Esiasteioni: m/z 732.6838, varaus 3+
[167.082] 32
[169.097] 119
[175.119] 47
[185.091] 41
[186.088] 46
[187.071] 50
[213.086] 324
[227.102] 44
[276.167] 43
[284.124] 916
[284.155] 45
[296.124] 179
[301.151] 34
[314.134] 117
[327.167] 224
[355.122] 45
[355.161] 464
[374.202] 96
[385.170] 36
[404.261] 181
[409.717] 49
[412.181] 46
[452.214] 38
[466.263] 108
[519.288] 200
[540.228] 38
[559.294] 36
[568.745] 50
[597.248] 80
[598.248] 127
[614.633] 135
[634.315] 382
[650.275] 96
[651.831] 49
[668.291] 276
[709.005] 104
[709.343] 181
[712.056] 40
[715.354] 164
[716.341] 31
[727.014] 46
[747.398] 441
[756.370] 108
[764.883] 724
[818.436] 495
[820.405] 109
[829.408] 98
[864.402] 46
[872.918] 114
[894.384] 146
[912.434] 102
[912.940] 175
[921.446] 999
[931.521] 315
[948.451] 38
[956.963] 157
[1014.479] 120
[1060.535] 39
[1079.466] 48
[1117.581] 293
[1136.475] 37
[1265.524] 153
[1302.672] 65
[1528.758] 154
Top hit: APDAPSEPEGQGELALDDKTR
Conf.: confident
Lower-ranked matches: none in contention
PTMs: none
Explained intensity: 94%
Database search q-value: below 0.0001
Observed mass: 2195.030 Da
Stretches of unproven order: P8-E9, G10-Q11
Peak assignments: 167.08 is internal PS-H2O, 169.10 is b2+, 175.12 is y1+, 185.09 is internal PS, 186.09 is internal GQ, 187.07 is internal DA, 213.09 is internal PD, 227.10 is internal EP, 276.17 is y2+, 284.12 is b3+, 296.12 is internal PSE-H2O, 314.13 is internal PSE, 327.17 is a4+, 355.16 is b4+, 374.20 is y6++, 385.17 is internal APSE, 404.26 is y3+, 409.72 is y7++, 412.18 is internal PEGQ, 452.21 is b5+, 466.26 is y8++, 519.29 is y4+, 540.23 is internal PSEPE, 559.29 is y10++, 597.25 is internal PDAPSE, 598.25 is internal PEGQGE, 634.32 is y5+, 650.28 is b7-H2O+, 651.83 is y12++, 668.29 is b7+, 709.01 is y20+++, 709.34 is y20+++ iso1, 727.01 is prec-NH3+++, 747.40 is y6+, 756.37 is y14-NH3++, 764.88 is y14++, 818.44 is y7+, 820.41 is y15-H2O++, 829.41 is y15++, 864.40 is y16-NH3++, 872.92 is y16++, 894.38 is b9+, 912.43 is y17-H2O++, 912.94 is y17-NH3++, 921.45 is y17++, 931.52 is y8+, 948.45 is y18-NH3++, 956.96 is y18++, 1014.48 is y19++, 1079.47 is b11+, 1117.58 is y10+, 1136.48 is b12+, 1265.52 is b13+, 1302.67 is y12+, 1528.76 is y14+

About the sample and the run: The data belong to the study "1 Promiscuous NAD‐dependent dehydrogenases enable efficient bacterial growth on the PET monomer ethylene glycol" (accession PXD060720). Origin (species): Paracoccus denitrificans SD1. Conditions of this sample: material: cells. Proteolytic enzyme: trypsin. Data were collected with HCD fragmentation on Orbitrap Exploris 480.